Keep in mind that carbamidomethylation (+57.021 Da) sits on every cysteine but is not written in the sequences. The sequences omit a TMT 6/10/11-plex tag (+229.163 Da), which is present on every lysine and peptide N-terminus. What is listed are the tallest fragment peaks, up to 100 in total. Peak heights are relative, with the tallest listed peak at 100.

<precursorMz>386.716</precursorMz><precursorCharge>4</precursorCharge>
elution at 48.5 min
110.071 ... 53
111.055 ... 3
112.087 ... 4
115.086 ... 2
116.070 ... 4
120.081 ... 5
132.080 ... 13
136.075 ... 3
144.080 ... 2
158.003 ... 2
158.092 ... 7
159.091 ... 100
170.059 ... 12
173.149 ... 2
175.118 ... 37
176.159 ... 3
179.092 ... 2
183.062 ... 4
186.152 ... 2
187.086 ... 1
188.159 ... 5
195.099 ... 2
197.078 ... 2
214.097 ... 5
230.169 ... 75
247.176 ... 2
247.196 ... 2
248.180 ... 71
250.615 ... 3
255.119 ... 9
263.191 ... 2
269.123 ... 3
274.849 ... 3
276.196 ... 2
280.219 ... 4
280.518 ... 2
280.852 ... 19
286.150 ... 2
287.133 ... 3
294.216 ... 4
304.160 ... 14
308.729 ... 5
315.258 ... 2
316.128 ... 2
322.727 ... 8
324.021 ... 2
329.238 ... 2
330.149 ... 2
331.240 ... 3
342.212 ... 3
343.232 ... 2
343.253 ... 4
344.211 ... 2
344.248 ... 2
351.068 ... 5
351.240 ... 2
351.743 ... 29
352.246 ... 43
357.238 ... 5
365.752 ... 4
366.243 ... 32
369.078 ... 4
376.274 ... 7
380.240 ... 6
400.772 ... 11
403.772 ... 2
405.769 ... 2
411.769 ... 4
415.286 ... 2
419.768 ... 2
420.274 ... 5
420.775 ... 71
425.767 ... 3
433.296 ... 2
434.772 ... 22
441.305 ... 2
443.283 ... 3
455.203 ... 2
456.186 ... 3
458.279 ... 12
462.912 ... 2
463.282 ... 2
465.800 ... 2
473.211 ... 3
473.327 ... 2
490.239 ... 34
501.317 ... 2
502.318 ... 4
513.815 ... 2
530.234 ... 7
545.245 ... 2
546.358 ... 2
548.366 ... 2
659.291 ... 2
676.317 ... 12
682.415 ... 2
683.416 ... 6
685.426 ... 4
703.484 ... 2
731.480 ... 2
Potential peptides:
* KGSHWWER (0.99)
PTMs: only the fixed ones | Chemical formula: C66[13C]8H108N18[15N]2O16 | Bond coverage: 7 of 7 | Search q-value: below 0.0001 | Protein: Very-long-chain (3R)-3-hydroxyacyl-CoA dehydratase 3 (Hacd3, Q8K2C9) | Protein positions: 85-92 | Species: Mus musculus | Order not shown by the fragments: none
Peak labels: 175.118 [y1], 304.160 [y2], 490.239 [y3], 676.317 [y4], 294.216 [b1²⁺], 322.727 [b2²⁺], 731.480 [b3], 366.243 [b3²⁺], 434.772 [b4²⁺], 158.092 [y1-NH3], 286.150 [y2-H2O], 287.133 [y2-NH3], 473.211 [y3-NH3], 659.291 [y4-NH3], 330.149 [y4-NH3²⁺], 357.238 [b3-H2O²⁺], 425.767 [b4-H2O²⁺], 703.484 [a3], 110.071 [immonium H], 112.087 [immonium R-NH3], 159.091 [immonium W], 230.169 [intact tag]

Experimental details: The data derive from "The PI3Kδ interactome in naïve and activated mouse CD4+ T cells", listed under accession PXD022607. Material from Mus musculus was analysed. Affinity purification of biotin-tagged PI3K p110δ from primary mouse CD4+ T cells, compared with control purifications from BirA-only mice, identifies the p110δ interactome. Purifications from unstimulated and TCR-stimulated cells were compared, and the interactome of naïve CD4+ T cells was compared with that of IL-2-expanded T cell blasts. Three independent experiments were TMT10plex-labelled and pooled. The proteins had been digested by trypsin. Measured on Q Exactive Plus (HCD).